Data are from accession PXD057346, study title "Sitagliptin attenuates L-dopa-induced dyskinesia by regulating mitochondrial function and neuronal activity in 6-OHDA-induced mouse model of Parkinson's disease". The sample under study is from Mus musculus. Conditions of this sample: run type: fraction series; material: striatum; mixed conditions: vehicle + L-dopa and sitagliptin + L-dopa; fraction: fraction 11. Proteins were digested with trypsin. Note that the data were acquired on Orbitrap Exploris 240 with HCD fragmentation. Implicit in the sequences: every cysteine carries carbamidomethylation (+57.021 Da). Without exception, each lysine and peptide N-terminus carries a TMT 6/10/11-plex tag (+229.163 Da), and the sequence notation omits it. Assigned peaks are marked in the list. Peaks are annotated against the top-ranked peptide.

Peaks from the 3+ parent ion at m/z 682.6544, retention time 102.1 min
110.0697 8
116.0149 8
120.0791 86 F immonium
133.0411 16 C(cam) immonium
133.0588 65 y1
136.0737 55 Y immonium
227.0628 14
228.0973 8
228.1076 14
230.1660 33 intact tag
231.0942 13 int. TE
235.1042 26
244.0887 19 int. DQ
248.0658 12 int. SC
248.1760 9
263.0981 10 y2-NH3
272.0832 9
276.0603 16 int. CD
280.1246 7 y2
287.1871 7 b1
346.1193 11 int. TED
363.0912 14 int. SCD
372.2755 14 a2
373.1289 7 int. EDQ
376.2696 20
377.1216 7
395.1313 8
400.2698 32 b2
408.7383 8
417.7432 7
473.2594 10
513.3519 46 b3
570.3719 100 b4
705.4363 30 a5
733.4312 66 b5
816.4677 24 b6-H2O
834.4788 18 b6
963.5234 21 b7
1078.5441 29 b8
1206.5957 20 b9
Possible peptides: {"GILGYTEDQVVSCDFN": "99%"}
Chemical formula: C86[13C]4H137N20[15N]O31S; Matched intensity: 83%; Bond coverage: 11 of 15; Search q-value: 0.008; Neutral mass: 2044.941 Da; Specificity: one end was not made by the enzyme; Order not fixed by the main ion series: V10-D14